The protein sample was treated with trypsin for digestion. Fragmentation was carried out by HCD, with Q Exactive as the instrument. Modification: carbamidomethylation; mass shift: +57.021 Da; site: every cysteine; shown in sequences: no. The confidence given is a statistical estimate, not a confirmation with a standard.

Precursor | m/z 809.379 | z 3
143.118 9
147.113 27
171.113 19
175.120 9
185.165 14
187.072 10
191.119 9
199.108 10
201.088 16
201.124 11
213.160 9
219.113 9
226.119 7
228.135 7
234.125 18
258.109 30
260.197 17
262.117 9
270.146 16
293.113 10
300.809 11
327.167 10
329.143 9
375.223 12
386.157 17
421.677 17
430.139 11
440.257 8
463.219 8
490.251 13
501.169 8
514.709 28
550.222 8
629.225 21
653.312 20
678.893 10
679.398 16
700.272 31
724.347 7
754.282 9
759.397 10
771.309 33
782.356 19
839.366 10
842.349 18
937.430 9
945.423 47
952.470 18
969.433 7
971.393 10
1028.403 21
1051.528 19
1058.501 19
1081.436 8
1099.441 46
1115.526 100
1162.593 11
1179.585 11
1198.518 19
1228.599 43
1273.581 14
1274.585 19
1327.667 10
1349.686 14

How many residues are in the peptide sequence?
Length: 23 residues.

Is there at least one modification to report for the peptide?
Modifications to report: none.

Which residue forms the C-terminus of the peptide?
Lysine (K).

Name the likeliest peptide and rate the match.
1. PCGDAQAAAEGAVLGLYEYDDLK: 99%

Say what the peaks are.
143.118,int AV-CO
147.113,y1
171.113,int AV
185.165,int VL-CO
187.072,int DA
201.088,int AE
213.160,int VL
228.135,int GAV
258.109,int AEG
260.197,y2
293.113,int YE
327.167,y5^2
329.143,int AAEG
375.223,y3
430.139,b4
463.219,int GLYE
490.251,y4
501.169,b5
629.225,b6
653.312,y5
700.272,b7
754.282,b8-NH3
771.309,b8
782.356,y6
842.349,b9
945.423,y7
971.393,b10
1028.403,b11
1058.501,y8
1081.436,b12-H2O
1099.441,b12
1115.526,y9
1198.518,b13
1228.599,y10
1327.667,y11

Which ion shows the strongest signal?
m/z 1115.526: y9, the last 9 residues (GLYEYDDLK), charge 1+.

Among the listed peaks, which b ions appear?
b4, b5, b6, b7, b8, b9, b10, b11, b12 and b13.

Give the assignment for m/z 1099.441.
The peak at m/z 1099.441 belongs to b12, i.e. the first 12 residues (PCGDAQAAAEGA), charge 1+.

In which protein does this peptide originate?
Cytosol aminopeptidase (Lap3, Q68FS4), residues 144 to 166.